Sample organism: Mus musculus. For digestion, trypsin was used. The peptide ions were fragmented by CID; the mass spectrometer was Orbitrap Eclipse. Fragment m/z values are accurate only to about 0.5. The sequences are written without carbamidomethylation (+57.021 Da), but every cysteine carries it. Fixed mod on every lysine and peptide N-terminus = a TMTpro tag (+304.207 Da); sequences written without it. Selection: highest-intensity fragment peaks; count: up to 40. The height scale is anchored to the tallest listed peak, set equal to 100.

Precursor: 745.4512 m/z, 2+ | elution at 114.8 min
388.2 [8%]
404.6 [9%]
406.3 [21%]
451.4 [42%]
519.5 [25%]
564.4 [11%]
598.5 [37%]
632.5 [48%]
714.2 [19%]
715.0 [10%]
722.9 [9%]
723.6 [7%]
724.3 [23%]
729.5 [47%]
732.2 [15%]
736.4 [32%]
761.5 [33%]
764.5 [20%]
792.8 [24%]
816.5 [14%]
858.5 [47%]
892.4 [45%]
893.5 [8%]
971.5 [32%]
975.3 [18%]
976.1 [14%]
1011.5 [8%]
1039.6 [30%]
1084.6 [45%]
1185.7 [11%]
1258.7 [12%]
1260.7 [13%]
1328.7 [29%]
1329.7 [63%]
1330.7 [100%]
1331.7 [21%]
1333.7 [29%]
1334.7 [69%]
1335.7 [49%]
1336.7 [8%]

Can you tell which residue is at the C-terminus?
K = lysine.

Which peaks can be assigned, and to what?
451.4 y1 +K | 598.5 y2 +F | 729.5 y3 +M | 858.5 y4 +E | 971.5 y5 +L | 1084.6 y6 +L | 406.3 b1 +T | 519.5 b2 +L | 632.5 b3 +L | 761.5 b4 +E | 892.4 b5 +M | 1039.6 b6 +F | 1011.5 a6 | 736.4 prec-H2O^2+ | 893.5 b5 M+1

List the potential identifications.
TLLEMFK [0.99]